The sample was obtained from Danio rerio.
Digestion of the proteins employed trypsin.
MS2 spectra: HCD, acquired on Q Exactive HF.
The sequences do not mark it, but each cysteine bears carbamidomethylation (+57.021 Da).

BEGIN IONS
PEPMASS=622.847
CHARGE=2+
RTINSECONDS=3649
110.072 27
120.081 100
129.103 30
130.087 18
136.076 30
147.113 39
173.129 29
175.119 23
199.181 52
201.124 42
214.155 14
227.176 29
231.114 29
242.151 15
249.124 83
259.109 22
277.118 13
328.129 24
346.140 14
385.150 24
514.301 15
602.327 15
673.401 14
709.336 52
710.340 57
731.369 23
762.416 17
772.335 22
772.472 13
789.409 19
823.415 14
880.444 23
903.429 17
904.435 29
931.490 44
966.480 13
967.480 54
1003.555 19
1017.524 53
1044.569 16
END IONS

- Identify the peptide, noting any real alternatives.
  SLISLEEINAR
Confidence in the match: 0.99

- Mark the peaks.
  173.129 → a2
175.119 → y1
201.124 → b2
602.327 → y5
731.369 → y6
931.490 → y8
1044.569 → y9